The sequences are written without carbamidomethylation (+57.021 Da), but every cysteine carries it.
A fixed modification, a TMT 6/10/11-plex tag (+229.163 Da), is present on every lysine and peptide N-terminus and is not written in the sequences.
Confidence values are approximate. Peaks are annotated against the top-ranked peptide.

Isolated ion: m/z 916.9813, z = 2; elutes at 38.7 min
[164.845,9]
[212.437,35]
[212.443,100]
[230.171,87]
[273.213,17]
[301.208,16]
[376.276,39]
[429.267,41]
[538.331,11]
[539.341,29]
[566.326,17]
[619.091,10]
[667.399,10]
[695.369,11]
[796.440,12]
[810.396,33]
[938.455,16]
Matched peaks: cleaved tag (230.171), a1 (273.213), b1 (301.208), y1 (376.276), b2 (429.267), a3 (538.331), y2 (539.341), b3 (566.326), y3 (667.399), b4 (695.369), y4 (796.440), b5 (810.396), b6 (938.455)
Interpretation: AQHEDQVEQYK - almost certain, 99%
PTMs: only the fixed ones; Mass error: +0.6 ppm; Backbone bonds with an ion: 10 of 10; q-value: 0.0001; Organism: Mus musculus; Neutral mass: 1831.948 Da; Residues whose order the peaks leave open: none

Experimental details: organism=Mus musculus. Experimental condition: material: liver. Proteins were cut into peptides with trypsin. Measurements were performed with Q Exactive HF as the instrument.